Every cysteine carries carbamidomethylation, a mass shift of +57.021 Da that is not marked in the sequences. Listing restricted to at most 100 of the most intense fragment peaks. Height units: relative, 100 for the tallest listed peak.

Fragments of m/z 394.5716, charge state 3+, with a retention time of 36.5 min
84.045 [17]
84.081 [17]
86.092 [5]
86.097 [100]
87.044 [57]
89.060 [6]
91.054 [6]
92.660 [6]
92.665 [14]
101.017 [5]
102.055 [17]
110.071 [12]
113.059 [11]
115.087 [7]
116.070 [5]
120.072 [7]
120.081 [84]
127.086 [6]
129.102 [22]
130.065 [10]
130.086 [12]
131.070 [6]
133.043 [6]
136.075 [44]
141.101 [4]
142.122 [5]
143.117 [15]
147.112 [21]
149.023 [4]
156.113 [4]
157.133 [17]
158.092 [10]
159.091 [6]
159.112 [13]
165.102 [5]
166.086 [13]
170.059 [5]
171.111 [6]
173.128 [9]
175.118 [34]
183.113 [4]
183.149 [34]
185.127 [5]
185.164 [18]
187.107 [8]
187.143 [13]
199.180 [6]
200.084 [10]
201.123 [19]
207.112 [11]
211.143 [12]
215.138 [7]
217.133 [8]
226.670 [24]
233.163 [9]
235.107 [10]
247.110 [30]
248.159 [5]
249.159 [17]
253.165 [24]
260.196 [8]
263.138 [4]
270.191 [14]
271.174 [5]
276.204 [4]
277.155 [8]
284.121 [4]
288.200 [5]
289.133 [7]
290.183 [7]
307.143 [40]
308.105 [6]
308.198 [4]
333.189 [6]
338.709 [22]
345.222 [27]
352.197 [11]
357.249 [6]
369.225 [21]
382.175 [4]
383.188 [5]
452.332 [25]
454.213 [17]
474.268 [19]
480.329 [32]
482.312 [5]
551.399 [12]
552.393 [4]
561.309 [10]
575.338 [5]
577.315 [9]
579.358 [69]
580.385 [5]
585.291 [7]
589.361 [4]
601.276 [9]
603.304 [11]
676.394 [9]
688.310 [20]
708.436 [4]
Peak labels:
imm. E-H2O 84.045
imm. L/I 86.097
imm. E 102.055
b2-NH3 2+ 127.086
y1-NH3 158.092
y1 175.118
b2-NH3 253.165
b2 270.191
y2-NH3 271.174
y2 288.200
y3 345.222
a4 452.332
y4 474.268
b4 480.329
y5-H2O 585.291
y5 603.304
b6 708.436
Possible peptides:
1) LRPLVEEGLR (firm)
Modified residues: none | Theoretical neutral mass: 1180.6928 Da | Precursor error: +0.1 ppm | Backbone bonds with an ion: 7 of 9 | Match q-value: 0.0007 | Taxon: Homo sapiens | Termini: one end was not made by the enzyme | Order taken from the database: L1-R2, P3-L4

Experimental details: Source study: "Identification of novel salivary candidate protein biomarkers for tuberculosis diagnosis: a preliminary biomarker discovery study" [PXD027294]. The sample derives from Homo sapiens. The sample: material: saliva. Protein digestion was performed with trypsin. Spectra were acquired by HCD fragmentation; the instrument was Q Exactive.